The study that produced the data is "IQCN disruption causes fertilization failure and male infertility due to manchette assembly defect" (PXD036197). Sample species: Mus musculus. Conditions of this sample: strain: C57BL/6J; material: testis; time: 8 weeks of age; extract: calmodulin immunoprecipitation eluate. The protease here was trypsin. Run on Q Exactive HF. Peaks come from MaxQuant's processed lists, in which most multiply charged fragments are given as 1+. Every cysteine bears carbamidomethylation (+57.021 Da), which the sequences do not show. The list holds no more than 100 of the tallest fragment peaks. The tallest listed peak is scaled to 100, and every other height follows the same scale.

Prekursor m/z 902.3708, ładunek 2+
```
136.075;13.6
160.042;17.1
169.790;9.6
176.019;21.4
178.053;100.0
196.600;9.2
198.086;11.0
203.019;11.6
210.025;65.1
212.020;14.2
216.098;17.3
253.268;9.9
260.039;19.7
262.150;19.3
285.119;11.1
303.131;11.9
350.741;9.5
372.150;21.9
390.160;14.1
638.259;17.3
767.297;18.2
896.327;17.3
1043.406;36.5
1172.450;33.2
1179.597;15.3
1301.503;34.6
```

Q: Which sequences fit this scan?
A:
#1 SSQSLEEFEECSESR - near certain, 98%

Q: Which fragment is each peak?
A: 262.150 (y2); 638.259 (y5); 767.297 (y6); 896.327 (y7); 1043.406 (y8); 1172.450 (y9); 1301.503 (y10); 303.131 (b3); 390.160 (b4); 285.119 (b3-18); 372.150 (b4-18); 198.086 (internal SQ-18); 216.098 (internal SQ)

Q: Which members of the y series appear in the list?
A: y2, y5, y6, y7, y8, y9 and y10.

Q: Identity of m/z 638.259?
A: m/z 638.259 is identified as y5, representing the last 5 residues (CSESR), charge 1+.